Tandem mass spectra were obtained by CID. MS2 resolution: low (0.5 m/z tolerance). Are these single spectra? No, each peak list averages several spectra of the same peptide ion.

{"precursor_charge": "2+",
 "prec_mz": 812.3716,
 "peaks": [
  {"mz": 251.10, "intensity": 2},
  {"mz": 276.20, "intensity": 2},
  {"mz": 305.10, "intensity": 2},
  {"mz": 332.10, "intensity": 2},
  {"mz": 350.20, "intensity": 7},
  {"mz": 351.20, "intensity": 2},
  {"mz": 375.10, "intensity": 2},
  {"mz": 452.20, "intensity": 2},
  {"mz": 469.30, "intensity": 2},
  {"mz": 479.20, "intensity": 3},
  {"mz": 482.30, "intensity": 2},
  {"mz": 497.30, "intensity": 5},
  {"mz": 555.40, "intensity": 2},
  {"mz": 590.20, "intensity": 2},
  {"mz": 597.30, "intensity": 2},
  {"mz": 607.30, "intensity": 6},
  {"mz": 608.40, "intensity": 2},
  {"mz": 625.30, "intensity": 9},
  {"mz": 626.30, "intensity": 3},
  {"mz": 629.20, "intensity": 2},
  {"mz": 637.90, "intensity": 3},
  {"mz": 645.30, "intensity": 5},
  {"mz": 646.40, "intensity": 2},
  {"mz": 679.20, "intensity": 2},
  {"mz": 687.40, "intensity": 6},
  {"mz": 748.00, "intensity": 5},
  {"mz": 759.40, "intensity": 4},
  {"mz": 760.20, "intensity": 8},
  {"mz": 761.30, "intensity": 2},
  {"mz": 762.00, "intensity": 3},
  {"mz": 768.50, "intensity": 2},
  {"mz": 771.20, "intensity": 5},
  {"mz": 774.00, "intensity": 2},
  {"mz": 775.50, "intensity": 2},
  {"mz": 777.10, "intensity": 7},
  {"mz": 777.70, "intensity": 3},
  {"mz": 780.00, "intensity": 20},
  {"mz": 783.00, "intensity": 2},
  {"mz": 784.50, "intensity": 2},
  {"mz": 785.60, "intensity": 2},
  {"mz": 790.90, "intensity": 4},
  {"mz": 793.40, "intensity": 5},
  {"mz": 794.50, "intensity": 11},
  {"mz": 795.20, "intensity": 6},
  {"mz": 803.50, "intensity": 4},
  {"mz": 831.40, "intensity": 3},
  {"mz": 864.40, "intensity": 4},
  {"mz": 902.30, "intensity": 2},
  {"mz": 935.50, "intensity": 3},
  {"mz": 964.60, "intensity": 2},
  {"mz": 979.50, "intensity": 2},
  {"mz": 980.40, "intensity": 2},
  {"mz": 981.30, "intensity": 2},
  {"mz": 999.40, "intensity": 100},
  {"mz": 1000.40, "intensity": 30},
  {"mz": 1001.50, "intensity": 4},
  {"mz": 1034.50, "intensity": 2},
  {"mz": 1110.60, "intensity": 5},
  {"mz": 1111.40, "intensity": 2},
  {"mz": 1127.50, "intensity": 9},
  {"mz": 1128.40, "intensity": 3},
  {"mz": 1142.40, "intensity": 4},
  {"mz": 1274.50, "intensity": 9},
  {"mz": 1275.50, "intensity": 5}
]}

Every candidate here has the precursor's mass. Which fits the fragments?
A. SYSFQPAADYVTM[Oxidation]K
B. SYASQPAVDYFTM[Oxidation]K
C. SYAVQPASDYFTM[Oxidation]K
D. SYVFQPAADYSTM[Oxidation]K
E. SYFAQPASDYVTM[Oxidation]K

D - SYVFQPAADYSTM[Oxidation]K.

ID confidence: very high, 99%
Peak annotations:
m/z 251.10: b2
m/z 276.20: y2-H2O
m/z 350.20: b3
m/z 351.20: b3 isotope
m/z 479.20: b4-H2O
m/z 482.30: y4
m/z 497.30: b4
m/z 597.30: a5
m/z 607.30: b5-H2O
m/z 625.30: b5
m/z 626.30: b5 isotope
m/z 637.90: y11++
m/z 645.30: y5
m/z 646.40: y5 isotope
m/z 687.40: y12++
m/z 760.20: y6
m/z 761.30: y6 isotope
m/z 793.40: b7
m/z 803.50: precursor-H2O++
m/z 831.40: y7
m/z 864.40: b8
m/z 902.30: y8
m/z 979.50: b9
m/z 999.40: y9
m/z 1000.40: y9 isotope
m/z 1127.50: y10
m/z 1128.40: y10 isotope
m/z 1142.40: b10
m/z 1274.50: y11
m/z 1275.50: y11 isotope